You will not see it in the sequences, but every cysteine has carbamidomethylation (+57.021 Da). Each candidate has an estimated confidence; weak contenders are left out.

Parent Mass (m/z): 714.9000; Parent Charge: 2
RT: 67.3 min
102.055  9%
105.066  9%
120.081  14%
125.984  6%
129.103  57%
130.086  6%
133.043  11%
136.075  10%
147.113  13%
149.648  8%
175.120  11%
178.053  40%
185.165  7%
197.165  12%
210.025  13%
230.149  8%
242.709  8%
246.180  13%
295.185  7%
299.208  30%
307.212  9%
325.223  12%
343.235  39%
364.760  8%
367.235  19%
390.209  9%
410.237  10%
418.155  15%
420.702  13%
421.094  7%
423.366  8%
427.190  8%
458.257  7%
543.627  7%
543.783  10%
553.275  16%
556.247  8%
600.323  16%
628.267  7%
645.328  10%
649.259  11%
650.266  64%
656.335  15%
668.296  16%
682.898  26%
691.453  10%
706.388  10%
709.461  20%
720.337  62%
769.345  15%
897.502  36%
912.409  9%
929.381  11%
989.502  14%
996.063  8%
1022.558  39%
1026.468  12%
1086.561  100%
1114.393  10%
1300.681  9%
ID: KTIPGLVPGM[+15.9949]SANK - high
Formula: C62H109N17O19S
Theoretical neutral mass: 1427.7806 Da
Explained intensity: 47%
Bond coverage: 6 of 13
Measured neutral mass: 1427.785 Da
Order taken from the database: G5-V7, P8-N13
Identified fragments:
102.055  9% [?]
105.066  9% [?]
120.081  14% [?]
125.984  6% [?]
129.103  57% [y1-H2O]
130.086  6% [y1-NH3]
133.043  11% [?]
136.075  10% [?]
147.113  13% [y1]
149.648  8% [?]
175.120  11% [?]
178.053  40% [?]
185.165  7% [?]
197.165  12% [?]
210.025  13% [?]
230.149  8% [b2]
242.709  8% [?]
246.180  13% [?]
295.185  7% [?]
299.208  30% [?]
307.212  9% [?]
325.223  12% [b3-H2O]
343.235  39% [b3]
364.760  8% [?]
367.235  19% [int. PGLV]
390.209  9% [?]
410.237  10% [?]
418.155  15% [?]
420.702  13% [?]
421.094  7% [?]
423.366  8% [?]
427.190  8% [?]
458.257  7% [?]
543.627  7% [?]
543.783  10% [y11++]
553.275  16% [?]
556.247  8% [?]
600.323  16% [y12++]
628.267  7% [?]
645.328  10% [?]
649.259  11% [?]
650.266  64% [?]
656.335  15% [y7-CH4SO]
668.296  16% [?]
682.898  26% [parent-CH4SO++]
691.453  10% [b7-H2O]
706.388  10% [parent-NH3++]
709.461  20% [b7]
720.337  62% [y7]
769.345  15% [?]
897.502  36% [?]
912.409  9% [?]
929.381  11% [?]
989.502  14% [y10]
996.063  8% [?]
1022.558  39% [y11-CH4SO]
1026.468  12% [?]
1086.561  100% [y11]
1114.393  10% [?]
1300.681  9% [y13]

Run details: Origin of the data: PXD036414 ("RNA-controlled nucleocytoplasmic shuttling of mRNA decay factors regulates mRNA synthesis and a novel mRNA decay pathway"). Sample source (organism): Saccharomyces cerevisiae. FLAG-tagged Xrn1 interactome affinity purified from yeast, separated by SDS-PAGE, in-gel trypsin digestion, LC-MS/MS on Q Exactive. The sample: treatment: anti-FLAG pull-down (bait Xrn1-FLAG); extract: SDS-PAGE in-gel tryptic digest. Proteolytic enzyme: trypsin. Spectra were acquired by HCD fragmentation; the instrument was Q Exactive.